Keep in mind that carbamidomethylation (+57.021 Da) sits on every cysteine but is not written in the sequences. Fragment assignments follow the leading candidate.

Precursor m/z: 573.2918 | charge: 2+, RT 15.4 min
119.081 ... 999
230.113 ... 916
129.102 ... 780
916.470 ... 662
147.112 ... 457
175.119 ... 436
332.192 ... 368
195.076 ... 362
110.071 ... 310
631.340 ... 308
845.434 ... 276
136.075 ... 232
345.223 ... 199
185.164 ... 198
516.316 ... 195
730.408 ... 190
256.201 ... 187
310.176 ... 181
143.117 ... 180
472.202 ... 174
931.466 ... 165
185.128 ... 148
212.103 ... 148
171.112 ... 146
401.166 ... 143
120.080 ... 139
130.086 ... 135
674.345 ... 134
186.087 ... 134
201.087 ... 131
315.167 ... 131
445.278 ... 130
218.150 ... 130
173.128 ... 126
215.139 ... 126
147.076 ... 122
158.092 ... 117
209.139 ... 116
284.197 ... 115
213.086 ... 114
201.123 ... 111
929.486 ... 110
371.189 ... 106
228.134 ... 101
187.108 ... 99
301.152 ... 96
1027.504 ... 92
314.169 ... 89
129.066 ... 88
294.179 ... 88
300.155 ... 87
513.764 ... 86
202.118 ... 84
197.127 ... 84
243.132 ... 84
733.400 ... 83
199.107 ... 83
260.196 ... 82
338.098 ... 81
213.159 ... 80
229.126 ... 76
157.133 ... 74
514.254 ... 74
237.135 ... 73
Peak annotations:
147.112	y1 +K
243.132	b2 +EL
300.155	b3 +G
371.189	b4 +A
129.102	y1-H2O
130.086	y1-NH3
215.139	a2
Best hit: ELGADVNAQTK (confidence 35%); alternatively AIDALHGYER isolated at M+1 (confidence 5%)
Different peptides fit this precursor.

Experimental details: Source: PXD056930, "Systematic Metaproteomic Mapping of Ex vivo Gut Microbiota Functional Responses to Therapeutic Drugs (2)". Conditions of this sample: organism: human gut metagenome; material: feces (ex vivo cultured gut microbiota). Proteins were cut into peptides with trypsin. Instrument = Orbitrap Exploris 480; fragmentation = HCD.